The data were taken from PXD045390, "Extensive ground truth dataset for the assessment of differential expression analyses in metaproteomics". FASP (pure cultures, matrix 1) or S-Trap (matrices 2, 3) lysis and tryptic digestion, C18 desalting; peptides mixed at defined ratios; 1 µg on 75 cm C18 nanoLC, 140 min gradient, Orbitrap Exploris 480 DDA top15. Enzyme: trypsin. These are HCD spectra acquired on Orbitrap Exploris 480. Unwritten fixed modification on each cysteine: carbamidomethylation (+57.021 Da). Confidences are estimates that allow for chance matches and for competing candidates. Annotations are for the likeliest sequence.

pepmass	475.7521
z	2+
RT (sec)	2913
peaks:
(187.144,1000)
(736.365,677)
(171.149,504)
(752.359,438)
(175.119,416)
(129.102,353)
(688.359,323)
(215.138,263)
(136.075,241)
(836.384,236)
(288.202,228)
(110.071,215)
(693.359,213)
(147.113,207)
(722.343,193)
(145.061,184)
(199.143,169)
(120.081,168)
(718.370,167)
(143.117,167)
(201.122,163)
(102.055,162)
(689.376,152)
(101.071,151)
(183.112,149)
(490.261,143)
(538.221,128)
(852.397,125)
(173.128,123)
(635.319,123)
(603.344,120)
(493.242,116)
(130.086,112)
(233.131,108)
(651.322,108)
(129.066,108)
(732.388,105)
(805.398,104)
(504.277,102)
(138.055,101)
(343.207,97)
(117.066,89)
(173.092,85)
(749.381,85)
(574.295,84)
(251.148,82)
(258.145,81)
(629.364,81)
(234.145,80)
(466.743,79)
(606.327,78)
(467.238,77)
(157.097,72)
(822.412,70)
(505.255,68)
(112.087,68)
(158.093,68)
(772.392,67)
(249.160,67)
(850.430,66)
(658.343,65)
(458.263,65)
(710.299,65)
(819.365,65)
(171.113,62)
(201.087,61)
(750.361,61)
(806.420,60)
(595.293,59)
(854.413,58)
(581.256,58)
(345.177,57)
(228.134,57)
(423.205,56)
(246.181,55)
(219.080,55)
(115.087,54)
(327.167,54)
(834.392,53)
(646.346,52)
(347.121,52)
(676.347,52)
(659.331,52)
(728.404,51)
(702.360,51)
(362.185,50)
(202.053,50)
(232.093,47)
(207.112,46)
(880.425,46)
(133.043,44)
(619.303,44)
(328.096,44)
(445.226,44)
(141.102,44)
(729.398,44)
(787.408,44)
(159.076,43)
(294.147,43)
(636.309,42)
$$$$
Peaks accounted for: y(1)+ +K (147.113), y(2)+ +M(ox) (294.147), y(4)+ +AQ (493.242), y(5)+ +I (606.327), y(6)+ +S (693.359), b(2)+ +SG (145.061), b(3)+ +L (258.145), b(4)+ +S (345.177), b(5)+ +I (458.263), y(1)-H2O+ (129.102), y(1)-NH3+ (130.086), y(6)-CH4SO+ (629.364), b(4)-H2O+ (327.167), a(2)+ (117.066), p-H2O++ (466.743), p-NH3++ (467.238), Imm-Q (101.071)
Interpretation: SGLSIAQM(ox)K, 90%
Bond coverage: 6 of 8 | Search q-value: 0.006 | Precursor neutral mass: 949.490 Da